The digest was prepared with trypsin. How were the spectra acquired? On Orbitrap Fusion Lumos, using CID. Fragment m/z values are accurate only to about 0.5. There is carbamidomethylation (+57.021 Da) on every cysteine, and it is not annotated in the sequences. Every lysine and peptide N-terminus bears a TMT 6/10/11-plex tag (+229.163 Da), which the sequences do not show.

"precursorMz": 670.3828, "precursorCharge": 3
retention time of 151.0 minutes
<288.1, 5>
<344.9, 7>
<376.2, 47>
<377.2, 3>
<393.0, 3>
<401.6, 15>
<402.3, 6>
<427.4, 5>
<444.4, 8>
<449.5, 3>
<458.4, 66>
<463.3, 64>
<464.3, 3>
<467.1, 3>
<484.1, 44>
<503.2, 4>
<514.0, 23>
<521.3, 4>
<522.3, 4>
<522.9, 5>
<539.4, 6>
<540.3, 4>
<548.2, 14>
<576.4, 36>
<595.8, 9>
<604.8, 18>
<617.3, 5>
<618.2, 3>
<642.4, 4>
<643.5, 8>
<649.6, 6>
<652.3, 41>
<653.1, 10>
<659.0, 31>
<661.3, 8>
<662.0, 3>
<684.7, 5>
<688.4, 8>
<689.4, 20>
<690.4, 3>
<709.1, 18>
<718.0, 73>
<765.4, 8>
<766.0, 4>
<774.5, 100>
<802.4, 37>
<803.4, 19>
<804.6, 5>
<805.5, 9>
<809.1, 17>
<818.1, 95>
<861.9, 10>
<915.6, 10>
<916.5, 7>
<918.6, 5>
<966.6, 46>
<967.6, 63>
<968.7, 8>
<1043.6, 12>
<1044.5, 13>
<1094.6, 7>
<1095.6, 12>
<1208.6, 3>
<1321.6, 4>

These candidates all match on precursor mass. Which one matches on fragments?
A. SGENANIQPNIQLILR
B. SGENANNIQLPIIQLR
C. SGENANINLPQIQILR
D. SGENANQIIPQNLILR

(A)
b and y ions that find a matching peak: 18 for A, 11 for B, 14 for C and 16 for D.

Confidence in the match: 99%
Fragment assignments: 288.1 y2+; 458.4 b7++; 484.1 y8++; 503.2 b3+; 548.2 y9++; 604.8 y10++; 617.3 b4+; 642.4 y5+; 661.3 y11++; 688.4 b5+; 802.4 b6+; 803.4 b6+ 13C; 861.9 b14++; 915.6 b7+; 966.6 y8+; 1043.6 b8+; 1094.6 y9+